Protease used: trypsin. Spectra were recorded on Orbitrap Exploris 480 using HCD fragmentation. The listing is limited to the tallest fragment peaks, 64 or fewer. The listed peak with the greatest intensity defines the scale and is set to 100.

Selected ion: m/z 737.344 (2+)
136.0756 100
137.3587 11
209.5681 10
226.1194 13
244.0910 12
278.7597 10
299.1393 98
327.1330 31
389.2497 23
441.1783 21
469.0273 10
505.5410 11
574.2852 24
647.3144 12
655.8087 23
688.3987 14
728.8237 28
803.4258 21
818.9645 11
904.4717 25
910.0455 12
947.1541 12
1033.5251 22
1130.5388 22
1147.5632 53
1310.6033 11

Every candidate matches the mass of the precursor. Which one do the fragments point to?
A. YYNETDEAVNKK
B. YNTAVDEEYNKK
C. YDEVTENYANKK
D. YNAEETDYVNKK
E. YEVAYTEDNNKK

Answer: A (YYNETDEAVNKK). Looking at matched b and y ions, we get 11 for A, 3 for B, 3 for C, 3 for D and 3 for E.

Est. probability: 0.99
Annotated peaks: 136.0756 -> immonium Y; 244.0910 -> internal NE; 299.1393 -> a2; 327.1330 -> b2; 389.2497 -> y3; 441.1783 -> b3; 574.2852 -> y10(2+); 647.3144 -> y11-17(2+); 655.8087 -> y11(2+); 688.3987 -> y6; 728.8237 -> precursor-17(2+); 803.4258 -> y7; 904.4717 -> y8; 1033.5251 -> y9; 1130.5388 -> y10-17; 1147.5632 -> y10; 1310.6033 -> y11